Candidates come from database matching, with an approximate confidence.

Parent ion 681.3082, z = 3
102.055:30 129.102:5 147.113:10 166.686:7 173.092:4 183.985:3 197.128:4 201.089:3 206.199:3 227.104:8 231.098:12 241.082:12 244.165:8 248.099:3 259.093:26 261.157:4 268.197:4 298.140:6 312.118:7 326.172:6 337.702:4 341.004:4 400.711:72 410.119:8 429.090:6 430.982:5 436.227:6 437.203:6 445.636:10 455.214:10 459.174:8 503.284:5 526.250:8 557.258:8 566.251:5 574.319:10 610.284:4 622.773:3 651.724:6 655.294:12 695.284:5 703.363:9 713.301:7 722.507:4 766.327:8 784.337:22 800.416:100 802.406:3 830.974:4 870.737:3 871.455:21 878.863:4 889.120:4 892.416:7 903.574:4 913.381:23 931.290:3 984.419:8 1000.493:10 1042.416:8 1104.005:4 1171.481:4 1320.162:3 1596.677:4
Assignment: EEPVEEAEEEAPEASTAPK
Confidence: secure
Molecular formula: C85H132N20O38 | Calculated monoisotopic mass: 2040.9011 Da | Protein match: Zinc finger and BTB domain-containing protein 21 (ZBTB21, Q9ULJ3) | Protein positions: 880-898 | Precursor neutral mass: 2040.903 Da
Peak assignments:
ion	m/z
y1+	147.113
y2+	244.165
y5+	503.284
y6+	574.319
y7+	703.363
y8+	800.416
y8++	400.711
y9+	871.455
y9++	436.227
y10+	1000.493
y17++	892.416
b2+	259.093
b4+	455.214
b6+	713.301
b7+	784.337
b8+	913.381
b9+	1042.416
y1-H2O+	129.102
b2-H2O+	241.082
b4-H2O+	437.203
b5-H2O+	566.251
b6-H2O+	695.284
b7-H2O+	766.327
a1+	102.055
a2+	231.098
internal-TA	173.092
internal-PV	197.128
internal-EA	201.089
internal-EP	227.104
internal-EAP	298.140
internal-EPV	326.172
internal-EEAE	459.174
internal-PVEEA	526.250
internal-PEASTA	557.258
internal-PVEEAE	655.294

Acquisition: The sample was sourced from Homo sapiens. Experimental condition: clinical group: histologically normal; time: adult; material: adrenal gland; extract: basic reversed-phase peptide fractionation; method: basic reversed-phase fractionation, LTQ Orbitrap Velos; fraction: 10. The protease used was trypsin. Frag. method: HCD.